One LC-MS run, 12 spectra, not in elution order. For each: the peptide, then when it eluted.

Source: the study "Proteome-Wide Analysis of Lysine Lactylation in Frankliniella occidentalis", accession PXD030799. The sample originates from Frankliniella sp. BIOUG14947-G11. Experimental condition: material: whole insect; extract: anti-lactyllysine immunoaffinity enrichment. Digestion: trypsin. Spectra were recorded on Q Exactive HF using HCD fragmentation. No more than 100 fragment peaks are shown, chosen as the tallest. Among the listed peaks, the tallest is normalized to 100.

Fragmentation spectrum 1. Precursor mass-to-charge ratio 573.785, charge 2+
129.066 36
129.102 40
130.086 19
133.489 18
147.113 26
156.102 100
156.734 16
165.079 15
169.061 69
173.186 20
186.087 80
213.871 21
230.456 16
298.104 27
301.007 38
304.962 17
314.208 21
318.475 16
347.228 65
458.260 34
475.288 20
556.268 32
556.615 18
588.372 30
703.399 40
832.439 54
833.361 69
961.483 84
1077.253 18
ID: GQEEDIQK[+72.0211]K
How sure: 90%
Identified fragments:
y1	147.113
y2	347.228
y3	475.288
y4	588.372
y5	703.399
y6	832.439
y7	961.483
b2	186.087
y1-18	129.102
y1-17	130.086
y3-17	458.260
b2-17	169.061
b3-17	298.104
Recorded at 16.9 min

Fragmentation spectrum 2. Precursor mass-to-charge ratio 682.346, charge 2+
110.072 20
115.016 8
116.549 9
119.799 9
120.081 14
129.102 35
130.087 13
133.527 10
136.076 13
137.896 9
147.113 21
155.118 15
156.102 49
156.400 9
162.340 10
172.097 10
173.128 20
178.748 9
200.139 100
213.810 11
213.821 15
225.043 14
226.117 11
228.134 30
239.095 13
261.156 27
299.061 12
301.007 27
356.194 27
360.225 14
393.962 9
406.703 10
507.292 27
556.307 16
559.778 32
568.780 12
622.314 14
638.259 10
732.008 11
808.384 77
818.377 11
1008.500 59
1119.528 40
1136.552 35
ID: NIQK[+72.0211]GEDFVNK
How sure: 90%
Identified fragments:
y1	147.113
y2	261.156
y3	360.225
y4	507.292
y5	622.314
y7	808.384
y8	1008.500
y9	1136.552
y9(2+)	568.780
b2	228.134
b3	356.194
b4	556.307
y1-18	129.102
y1-17	130.087
y9-17	1119.528
y9-18(2+)	559.778
a2	200.139
imm(F)	120.081
Recorded at 32.8 min

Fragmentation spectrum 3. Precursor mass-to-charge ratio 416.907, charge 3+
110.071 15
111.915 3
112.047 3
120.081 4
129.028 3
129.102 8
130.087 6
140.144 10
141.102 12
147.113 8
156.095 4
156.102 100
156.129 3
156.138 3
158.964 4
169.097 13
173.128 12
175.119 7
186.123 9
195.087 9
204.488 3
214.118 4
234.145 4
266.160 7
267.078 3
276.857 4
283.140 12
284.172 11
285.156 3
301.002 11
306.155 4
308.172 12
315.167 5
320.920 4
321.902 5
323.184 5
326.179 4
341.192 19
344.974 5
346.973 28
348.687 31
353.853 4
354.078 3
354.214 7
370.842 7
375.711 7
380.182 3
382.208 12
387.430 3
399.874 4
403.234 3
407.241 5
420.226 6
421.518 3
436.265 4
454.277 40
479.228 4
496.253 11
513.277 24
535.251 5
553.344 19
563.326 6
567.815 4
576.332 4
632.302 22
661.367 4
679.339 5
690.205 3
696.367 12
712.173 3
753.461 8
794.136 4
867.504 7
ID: PANVNK[+72.0211]VLGHK
How sure: 90%
Identified fragments:
y1	147.113
y2	284.172
y3	341.192
y4	454.277
y5	553.344
y6	753.461
y7	867.504
y10(2+)	576.332
b2	169.097
b3	283.140
b4	382.208
b5	496.253
b6	696.367
b6(2+)	348.687
y1-18	129.102
y1-17	130.087
y2-18	266.160
y3-18	323.184
y4-18	436.265
y10-17(2+)	567.815
b5-17	479.228
b6-17	679.339
a2	141.102
a4	354.214
int. ANV	285.156
int. LGH	308.172
int. VLGH	407.241
imm(H)	110.071
Recorded at 23.3 min

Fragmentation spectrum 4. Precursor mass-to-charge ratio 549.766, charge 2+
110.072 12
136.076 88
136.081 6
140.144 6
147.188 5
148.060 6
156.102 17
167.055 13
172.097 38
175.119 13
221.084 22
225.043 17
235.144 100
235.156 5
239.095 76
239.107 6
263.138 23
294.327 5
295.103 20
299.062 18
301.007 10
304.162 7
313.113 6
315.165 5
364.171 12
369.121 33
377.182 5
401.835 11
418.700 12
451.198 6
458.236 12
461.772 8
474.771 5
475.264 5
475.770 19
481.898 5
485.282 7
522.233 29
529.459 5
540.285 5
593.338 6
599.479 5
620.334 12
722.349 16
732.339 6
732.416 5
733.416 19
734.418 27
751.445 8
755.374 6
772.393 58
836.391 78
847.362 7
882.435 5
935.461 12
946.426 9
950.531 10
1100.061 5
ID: YVNK[+72.0211]AM[+15.9949]ER
How sure: 90%
Identified fragments:
y1	175.119
y2	304.162
y3	451.198
y4	522.233
y5	722.349
y6	836.391
y6(2+)	418.700
y7	935.461
b2	263.138
b3	377.182
y4-64	458.236
y6-64	772.393
a2	235.144
imm(Y)	136.076
Recorded at 15.5 min

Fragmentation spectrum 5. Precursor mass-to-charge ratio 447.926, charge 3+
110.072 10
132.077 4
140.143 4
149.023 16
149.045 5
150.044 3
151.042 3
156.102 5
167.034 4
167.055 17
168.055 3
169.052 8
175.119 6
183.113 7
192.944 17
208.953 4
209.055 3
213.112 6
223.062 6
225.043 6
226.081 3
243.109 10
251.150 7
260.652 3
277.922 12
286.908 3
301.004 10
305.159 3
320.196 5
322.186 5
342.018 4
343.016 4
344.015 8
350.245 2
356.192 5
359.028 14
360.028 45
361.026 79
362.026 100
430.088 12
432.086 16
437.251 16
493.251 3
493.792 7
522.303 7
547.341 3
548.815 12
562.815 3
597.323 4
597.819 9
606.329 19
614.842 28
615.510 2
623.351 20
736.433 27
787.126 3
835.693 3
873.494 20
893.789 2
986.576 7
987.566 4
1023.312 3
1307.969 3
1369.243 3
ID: LNQLHLTK[+72.0211]FR
How sure: 90%
Identified fragments:
y1	175.119
y2	322.186
y3	522.303
y4	623.351
y5	736.433
y6	873.494
y6(2+)	437.251
y7	986.576
y7(2+)	493.792
y9(2+)	614.842
b3	356.192
b5	606.329
y2-17	305.159
y8-18(2+)	548.815
int. NQLH	493.251
imm(H)	110.072
Recorded at 37.3 min

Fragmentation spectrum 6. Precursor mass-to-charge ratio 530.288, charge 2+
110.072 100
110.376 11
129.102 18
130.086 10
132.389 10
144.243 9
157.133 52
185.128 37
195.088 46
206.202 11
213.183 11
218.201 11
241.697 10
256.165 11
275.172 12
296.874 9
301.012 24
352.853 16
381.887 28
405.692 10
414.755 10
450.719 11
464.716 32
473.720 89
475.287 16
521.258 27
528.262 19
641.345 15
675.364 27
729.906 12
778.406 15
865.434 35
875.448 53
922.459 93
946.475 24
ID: LAAEEAK[+72.0211]QK
How sure: 90%
Identified fragments:
y2	275.172
y3	475.287
y5	675.364
y7	875.448
y8	946.475
b2	185.128
b3	256.165
y1-18	129.102
y1-17	130.086
a2	157.133
Recorded at 16.4 min

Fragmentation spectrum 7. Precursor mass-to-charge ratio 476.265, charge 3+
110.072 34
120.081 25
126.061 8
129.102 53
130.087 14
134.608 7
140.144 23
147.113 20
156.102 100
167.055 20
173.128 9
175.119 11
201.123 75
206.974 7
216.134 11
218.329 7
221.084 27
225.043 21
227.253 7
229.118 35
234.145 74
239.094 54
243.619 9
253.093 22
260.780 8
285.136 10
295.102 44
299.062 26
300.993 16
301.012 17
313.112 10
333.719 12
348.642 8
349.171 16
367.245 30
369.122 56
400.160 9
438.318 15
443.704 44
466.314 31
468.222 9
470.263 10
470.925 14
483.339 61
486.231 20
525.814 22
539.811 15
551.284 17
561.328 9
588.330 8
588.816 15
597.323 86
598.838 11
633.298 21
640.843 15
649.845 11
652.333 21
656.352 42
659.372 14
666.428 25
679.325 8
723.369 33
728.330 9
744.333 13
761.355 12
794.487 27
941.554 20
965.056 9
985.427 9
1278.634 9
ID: RPLVK[+72.0211]QFHDSK
How sure: 90%
Identified fragments:
y1	147.113
y2	234.145
y3	349.171
y4	486.231
y4(2+)	243.619
y5	633.298
y6	761.355
b3	367.245
b4	466.314
b5	666.428
b5(2+)	333.719
b6	794.487
b7	941.554
b8(2+)	539.811
b9(2+)	597.323
b10(2+)	640.843
y1-18	129.102
y1-17	130.087
y2-18	216.134
y4-18	468.222
y6-17	744.333
b3-18(2+)	175.119
b9-17(2+)	588.816
a4	438.318
p-18(3+)	470.263
int. FHD	400.160
imm(H)	110.072
imm(F)	120.081
Recorded at 18.1 min

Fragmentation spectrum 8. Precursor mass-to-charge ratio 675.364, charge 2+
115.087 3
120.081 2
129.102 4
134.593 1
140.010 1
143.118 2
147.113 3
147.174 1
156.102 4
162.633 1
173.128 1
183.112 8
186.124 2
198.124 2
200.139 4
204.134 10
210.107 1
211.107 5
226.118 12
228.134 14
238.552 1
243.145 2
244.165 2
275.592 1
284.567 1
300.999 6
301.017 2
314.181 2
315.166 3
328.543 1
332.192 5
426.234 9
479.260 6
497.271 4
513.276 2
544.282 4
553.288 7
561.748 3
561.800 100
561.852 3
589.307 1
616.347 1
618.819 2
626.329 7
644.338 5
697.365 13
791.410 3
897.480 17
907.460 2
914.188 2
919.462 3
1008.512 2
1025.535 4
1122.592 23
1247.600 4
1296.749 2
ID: LNPQK[+72.0211]AFFQGK
How sure: 90%
Identified fragments:
y1	147.113
y2	204.134
y3	332.192
y4	479.260
y5	626.329
y6	697.365
y7	897.480
y8	1025.535
y8(2+)	513.276
y9	1122.592
y9(2+)	561.800
y10(2+)	618.819
b2	228.134
y1-18	129.102
y2-18	186.124
y3-18	314.181
y3-17	315.166
y8-17	1008.512
y9-17(2+)	553.288
b2-17	211.107
a2	200.139
int. PQ-28	198.124
int. PQ	226.118
int. PQK[+72.0211]	426.234
int. PQK[+72.0211]A	497.271
int. PQK[+72.0211]AF	644.338
int. PQK[+72.0211]AFF	791.410
imm(F)	120.081
Recorded at 44.2 min

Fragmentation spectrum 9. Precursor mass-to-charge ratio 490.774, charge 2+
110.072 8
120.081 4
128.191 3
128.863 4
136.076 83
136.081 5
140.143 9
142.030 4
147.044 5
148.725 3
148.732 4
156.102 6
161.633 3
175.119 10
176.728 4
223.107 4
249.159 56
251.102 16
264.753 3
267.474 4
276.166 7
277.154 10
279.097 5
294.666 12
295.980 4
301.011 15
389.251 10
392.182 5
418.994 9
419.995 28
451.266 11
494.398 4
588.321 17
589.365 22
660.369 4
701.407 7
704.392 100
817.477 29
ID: YLDK[+72.0211]LTR
How sure: 90%
Identified fragments:
y1	175.119
y2	276.166
y3	389.251
y4	589.365
y5	704.392
y6	817.477
b2	277.154
b3	392.182
a2	249.159
imm(Y)	136.076
Recorded at 35.9 min

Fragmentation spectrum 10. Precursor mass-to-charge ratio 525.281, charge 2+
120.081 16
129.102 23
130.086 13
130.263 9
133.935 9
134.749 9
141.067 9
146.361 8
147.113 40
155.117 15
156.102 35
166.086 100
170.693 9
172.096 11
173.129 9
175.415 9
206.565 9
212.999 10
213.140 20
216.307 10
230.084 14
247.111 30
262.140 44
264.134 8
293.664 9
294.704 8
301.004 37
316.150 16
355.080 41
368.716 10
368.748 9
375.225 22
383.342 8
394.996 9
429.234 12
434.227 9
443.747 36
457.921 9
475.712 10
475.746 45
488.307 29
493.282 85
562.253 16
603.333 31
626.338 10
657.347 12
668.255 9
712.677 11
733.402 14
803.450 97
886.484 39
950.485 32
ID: VM[+15.9949]K[+72.0211]DILDK
How sure: 90%
Identified fragments:
y1	147.113
y2	262.140
y3	375.225
y4	488.307
y5	603.333
y6	803.450
y7	950.485
y7(2+)	475.746
b2	247.111
b4	562.253
y1-18	129.102
y1-17	130.086
y7-64	886.484
y7-64(2+)	443.747
p-64(2+)	493.282
int. K[+72.0211]DI	429.234
Recorded at 31.7 min

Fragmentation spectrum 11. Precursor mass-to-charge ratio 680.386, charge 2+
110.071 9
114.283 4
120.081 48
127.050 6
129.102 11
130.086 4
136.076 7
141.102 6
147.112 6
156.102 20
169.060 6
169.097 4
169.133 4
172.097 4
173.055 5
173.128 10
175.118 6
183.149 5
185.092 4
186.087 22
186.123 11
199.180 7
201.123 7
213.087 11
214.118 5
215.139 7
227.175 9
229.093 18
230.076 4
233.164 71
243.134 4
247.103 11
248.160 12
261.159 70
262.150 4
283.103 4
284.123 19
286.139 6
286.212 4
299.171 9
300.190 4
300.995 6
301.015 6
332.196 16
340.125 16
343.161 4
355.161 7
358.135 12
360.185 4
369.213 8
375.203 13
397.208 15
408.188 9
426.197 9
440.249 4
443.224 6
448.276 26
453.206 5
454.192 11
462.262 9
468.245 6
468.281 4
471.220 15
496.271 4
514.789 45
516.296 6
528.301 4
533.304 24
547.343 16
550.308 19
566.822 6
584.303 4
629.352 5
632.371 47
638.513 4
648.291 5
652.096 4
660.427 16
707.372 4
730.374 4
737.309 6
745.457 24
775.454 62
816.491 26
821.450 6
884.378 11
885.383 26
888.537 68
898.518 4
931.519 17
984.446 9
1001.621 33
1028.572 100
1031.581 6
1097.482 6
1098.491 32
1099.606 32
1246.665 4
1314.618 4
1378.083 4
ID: IFAPDAIVAK[+72.0211]SR
How sure: 90%
Identified fragments:
y1	175.118
y2	262.150
y3	462.262
y4	533.304
y5	632.371
y6	745.457
y7	816.491
y8	931.519
y9	1028.572
y9(2+)	514.789
y10	1099.606
y10(2+)	550.308
y11	1246.665
b2	261.159
b3	332.196
a2	233.164
int. AP-28	141.102
int. AP	169.097
int. PD-28	185.092
int. PD	213.087
int. APD	284.123
int. APDA	355.161
int. PDAI	397.208
imm(F)	120.081
Recorded at 51.1 min

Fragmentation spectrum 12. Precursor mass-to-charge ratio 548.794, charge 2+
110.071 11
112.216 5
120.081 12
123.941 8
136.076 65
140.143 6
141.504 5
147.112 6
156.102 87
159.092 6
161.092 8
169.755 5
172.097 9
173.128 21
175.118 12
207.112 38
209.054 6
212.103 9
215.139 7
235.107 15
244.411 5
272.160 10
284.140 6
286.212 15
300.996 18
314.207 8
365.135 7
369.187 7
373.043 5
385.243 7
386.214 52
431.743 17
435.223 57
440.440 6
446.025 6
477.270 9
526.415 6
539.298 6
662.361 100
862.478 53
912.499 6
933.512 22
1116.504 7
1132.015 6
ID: YAK[+72.0211]LYPNR
How sure: 90%
Identified fragments:
y1	175.118
y3	386.214
y5	662.361
y6	862.478
y6(2+)	431.743
y7	933.512
b2	235.107
b3	435.223
y3-17	369.187
a2	207.112
int. PN	212.103
int. AK[+72.0211]	272.160
int. K[+72.0211]L-28	286.212
int. K[+72.0211]L	314.207
int. AK[+72.0211]L	385.243
int. K[+72.0211]LY	477.270
imm(Y)	136.076
Recorded at 30.6 min